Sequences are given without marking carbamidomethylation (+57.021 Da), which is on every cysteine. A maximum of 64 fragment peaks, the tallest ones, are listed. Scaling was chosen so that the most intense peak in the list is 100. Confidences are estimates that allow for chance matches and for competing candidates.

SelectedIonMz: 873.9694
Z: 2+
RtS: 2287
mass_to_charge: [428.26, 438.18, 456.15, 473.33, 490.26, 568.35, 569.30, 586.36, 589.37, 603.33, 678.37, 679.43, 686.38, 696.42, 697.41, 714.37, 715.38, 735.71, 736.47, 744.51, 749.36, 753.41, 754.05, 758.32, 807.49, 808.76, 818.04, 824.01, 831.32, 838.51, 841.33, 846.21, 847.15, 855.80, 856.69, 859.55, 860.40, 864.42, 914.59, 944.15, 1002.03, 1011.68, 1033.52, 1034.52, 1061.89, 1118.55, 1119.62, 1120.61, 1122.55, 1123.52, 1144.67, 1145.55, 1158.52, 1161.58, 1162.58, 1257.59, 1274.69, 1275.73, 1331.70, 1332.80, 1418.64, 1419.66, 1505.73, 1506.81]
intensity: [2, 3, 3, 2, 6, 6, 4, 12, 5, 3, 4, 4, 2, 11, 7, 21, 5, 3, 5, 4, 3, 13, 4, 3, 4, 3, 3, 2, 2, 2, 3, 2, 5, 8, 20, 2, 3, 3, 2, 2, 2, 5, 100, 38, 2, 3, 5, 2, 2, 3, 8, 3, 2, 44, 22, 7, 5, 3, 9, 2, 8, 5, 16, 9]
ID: LQSSGIQPEAFVTLEK
Posterior probability: 99%
Elemental formula: C78H127N19O26
Error: +2.4 ppm
Intensity explained: 72%
Bonds covered: 10 of 15
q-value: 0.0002
Organism: Rattus norvegicus
Precursor neutral mass: 1745.924 Da
Order not fixed by the main ion series: L1-Q2, P8-E9, T13-K16
Annotation: 456.15 b5-NH3, 490.26 y4, 568.35 b6-H2O, 586.36 b6, 589.37 y5, 686.38 a7, 696.42 b7-H2O, 714.37 b7, 715.38 b7 M+1, 736.47 y6, 753.41 y14++, 807.49 y7, 1033.52 y9, 1034.52 y9 M+1, 1158.52 b11, 1161.58 y10, 1162.58 y10 M+1, 1257.59 b12, 1274.69 y11, 1275.73 y11 M+1, 1331.70 y12, 1332.80 y12 M+1, 1418.64 y13, 1419.66 y13 M+1, 1505.73 y14, 1506.81 y14 M+1

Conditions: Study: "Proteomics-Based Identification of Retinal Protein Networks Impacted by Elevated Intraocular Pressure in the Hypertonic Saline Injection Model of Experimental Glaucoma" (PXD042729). This one is from Rattus norvegicus. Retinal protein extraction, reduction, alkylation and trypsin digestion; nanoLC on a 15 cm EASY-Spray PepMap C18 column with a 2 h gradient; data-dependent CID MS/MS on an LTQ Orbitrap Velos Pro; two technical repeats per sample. Recorded for this sample: strain: Brown Norway; material: retina; health: ocular hypertension; treatment: hypertonic saline episcleral vein injection; time: 3 weeks after ocular hypertension. Peptides were produced with trypsin as the protease. The data come from LTQ Orbitrap Velos. The fragment scans are low resolution (about ±0.5 m/z).